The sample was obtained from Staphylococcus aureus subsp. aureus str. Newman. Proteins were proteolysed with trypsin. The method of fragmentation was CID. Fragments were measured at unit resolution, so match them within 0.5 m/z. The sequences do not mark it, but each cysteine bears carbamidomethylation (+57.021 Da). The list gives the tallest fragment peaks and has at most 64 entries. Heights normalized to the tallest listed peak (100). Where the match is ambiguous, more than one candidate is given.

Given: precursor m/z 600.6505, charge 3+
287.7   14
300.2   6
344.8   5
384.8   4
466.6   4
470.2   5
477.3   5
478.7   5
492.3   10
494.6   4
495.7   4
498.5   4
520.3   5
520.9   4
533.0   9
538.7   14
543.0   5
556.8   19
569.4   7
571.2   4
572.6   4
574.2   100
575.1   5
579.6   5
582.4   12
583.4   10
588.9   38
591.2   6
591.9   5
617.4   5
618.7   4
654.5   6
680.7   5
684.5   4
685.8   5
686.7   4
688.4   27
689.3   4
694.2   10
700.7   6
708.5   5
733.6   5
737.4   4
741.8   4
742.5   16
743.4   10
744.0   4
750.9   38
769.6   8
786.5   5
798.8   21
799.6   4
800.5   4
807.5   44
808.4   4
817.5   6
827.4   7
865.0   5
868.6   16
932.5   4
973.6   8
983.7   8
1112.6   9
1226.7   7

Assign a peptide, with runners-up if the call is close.
ADILKLDVDENPSTAAK, confident, 99%

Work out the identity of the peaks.
287.7 = y6²⁺, 300.2 = b3, 477.3 = y5, 492.3 = b9²⁺, 533.0 = y15-H2O³⁺ or y15-NH3³⁺, 538.7 = y15³⁺, 556.8 = b10²⁺, 574.2 = y6 or y11²⁺, 654.5 = b6, 688.4 = y7, 689.3 = y7 13C, 694.2 = y13²⁺, 750.9 = y14²⁺, 769.6 = b7, 807.5 = y15²⁺, 817.5 = y8, 865.0 = y16²⁺, 868.6 = b8, 932.5 = y9, 983.7 = b9, 1112.6 = b10, 1226.7 = b11

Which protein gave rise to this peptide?
Thioredoxin (trxA, P0A0K6), residues 50 to 66 (shared; other genes: 1).

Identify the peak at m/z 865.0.
m/z 865.0 is identified as y16²⁺, representing the last 16 residues (DILKLDVDENPSTAAK), charge 2+.

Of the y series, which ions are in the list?
y5, y6, y7, y8, y9, y13, y14, y15 and y16.

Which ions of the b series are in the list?
b3, b6, b7, b8, b9, b10 and b11.